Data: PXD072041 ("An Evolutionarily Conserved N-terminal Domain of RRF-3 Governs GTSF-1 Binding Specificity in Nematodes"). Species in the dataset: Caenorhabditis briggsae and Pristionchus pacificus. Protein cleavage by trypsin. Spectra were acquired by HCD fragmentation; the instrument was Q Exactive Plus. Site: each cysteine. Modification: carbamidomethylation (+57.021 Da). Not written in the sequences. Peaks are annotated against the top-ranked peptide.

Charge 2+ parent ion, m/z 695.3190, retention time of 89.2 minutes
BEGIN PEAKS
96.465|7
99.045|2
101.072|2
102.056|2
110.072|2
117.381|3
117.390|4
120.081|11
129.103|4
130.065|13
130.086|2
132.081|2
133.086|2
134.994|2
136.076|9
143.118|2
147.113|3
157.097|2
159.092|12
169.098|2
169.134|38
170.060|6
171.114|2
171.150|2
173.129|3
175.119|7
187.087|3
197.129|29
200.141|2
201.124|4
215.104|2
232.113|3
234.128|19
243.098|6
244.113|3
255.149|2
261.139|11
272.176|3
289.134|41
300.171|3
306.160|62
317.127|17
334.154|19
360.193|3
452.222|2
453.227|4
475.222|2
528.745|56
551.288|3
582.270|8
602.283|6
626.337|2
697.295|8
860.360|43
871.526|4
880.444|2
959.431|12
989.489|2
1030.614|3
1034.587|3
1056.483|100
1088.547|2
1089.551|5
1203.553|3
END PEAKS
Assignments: y8 (1056.483), a2 (306.160), y8 2+ (528.745), y6 (860.360), int. PV-CO (169.134), int. PV (197.129), b2 (334.154), y7 (959.431), W immonium (159.092), F immonium (120.081), Y immonium (136.076), y4 (582.270), y5 (697.295), y1 (175.119), y9 2+ (602.283), y3 (453.227), y9 (1203.553), int. PVY (360.193), E immonium (102.056), int. PVYD (475.222)
Top candidate: WFPVYDEMFR
Est. probability: 99%
PTMs: none | Formula: C68H88N14O16S | Precursor mass error: +0.8 ppm | Explained intensity: 67% | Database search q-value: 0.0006 | Source protein: glucuronosyltransferase (WBGene00118410, A0A2A6BWE4) | Residues: 562-571 | Species: Pristionchus pacificus | Precursor neutral mass: 1388.623 Da